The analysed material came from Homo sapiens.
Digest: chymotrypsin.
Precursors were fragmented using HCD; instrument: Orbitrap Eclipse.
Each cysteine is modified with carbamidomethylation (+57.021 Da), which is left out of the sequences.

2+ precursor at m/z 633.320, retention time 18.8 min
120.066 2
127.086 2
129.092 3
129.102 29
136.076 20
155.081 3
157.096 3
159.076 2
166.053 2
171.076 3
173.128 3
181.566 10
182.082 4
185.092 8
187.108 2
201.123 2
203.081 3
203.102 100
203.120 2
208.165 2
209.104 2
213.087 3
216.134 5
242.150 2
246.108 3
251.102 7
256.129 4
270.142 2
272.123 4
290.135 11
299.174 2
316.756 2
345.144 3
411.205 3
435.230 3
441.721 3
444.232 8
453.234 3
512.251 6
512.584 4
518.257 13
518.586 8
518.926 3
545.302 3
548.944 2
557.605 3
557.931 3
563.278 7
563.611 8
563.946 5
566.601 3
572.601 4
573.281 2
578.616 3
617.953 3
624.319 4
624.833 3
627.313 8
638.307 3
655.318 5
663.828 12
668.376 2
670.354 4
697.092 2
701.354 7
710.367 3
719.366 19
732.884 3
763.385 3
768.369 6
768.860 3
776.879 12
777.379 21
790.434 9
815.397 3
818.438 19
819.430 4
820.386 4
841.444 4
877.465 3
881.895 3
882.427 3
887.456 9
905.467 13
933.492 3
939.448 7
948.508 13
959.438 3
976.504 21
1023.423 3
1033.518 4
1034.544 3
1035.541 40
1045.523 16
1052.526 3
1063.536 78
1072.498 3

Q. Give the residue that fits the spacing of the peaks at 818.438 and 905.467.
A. The two peaks differ by 87.029; this matches serine (S), residue mass 87.032.

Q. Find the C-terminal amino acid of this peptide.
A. The residue is serine (S).

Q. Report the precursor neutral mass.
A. With 1.00728 as the proton mass, (m/z − 1.00728) × 2 = 1264.625 Da.

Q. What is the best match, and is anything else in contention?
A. TRTSVSSVSASPS
Probability: 99%

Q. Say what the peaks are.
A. y2 203.10; y3 290.14; b5 545.30; b7 719.37; b8 818.44; b9 905.47; b9++ 453.23; b10 976.50; b11 1063.54; y2-H2O 185.09; y3-H2O 272.12; b7-H2O 701.35; b9-H2O 887.46; b9-H2O++ 444.23; b11-H2O 1045.52; a10 948.51; a11 1035.54; precursor-H2O++ 624.32; int. SA 159.08; int. SV 187.11; int. SAS 246.11; int. ASP 256.13

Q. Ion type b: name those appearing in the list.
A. b5, b7, b8, b9, b10 and b11.

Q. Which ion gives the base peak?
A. The peak at m/z 203.102 is y2: the last 2 residues (PS), charge 1+.